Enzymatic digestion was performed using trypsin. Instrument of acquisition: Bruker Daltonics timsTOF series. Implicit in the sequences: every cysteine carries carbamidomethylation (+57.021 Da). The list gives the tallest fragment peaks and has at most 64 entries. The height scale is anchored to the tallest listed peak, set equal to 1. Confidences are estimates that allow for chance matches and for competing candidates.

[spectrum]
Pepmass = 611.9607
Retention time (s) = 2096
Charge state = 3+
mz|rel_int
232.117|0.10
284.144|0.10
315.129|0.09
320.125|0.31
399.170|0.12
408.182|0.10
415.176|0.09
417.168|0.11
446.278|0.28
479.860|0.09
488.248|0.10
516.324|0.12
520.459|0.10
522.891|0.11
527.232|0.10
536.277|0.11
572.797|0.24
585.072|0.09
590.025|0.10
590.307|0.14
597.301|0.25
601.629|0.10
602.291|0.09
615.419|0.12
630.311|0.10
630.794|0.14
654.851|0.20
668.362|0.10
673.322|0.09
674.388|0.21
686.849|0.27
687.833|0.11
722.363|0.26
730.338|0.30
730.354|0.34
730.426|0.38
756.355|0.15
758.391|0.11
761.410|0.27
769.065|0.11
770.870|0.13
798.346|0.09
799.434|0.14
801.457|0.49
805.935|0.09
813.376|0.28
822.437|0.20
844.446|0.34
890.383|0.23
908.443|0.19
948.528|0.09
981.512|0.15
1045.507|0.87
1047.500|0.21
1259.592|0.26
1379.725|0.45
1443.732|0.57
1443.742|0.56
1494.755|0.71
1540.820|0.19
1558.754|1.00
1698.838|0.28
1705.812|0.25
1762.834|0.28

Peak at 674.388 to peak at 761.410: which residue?
The observed gap, 87.022, agrees with the residue mass of serine (S), 87.032.

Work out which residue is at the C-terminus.
R, that is, arginine.

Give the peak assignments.
446.278 = y4+, 674.388 = y6+, 761.410 = y7+, 908.443 = y8+, 1045.507 = y9+, 572.797 = y10++, 1259.592 = y11+, 630.311 = y11++, 686.849 = y12++, 1443.732 = y13+, 722.363 = y13++, 1558.754 = y14+, 1705.812 = y15+, 1762.834 = y16+, 844.446 = y8-CH4SO+, 981.512 = y9-CH4SO+, 654.851 = y12-CH4SO++, 1379.725 = y13-CH4SO+, 1494.755 = y14-CH4SO+, 770.870 = y14-H2O++, 1698.838 = y16-CH4SO+, 320.125 = internal GFD

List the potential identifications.
1. AGFDAIDVHM[Oxidation]SDLLTGR [0.99]

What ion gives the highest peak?
m/z 1558.754 is labelled y14+, which refers to the last 14 residues (DAIDVHMSDLLTGR), charge 1+.

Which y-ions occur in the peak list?
y4, y6, y7, y8, y9, y10, y11, y12, y13, y14, y15 and y16.

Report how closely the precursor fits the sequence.
The calculated value is m/z 611.9648, and the resulting error is -6.8 ppm.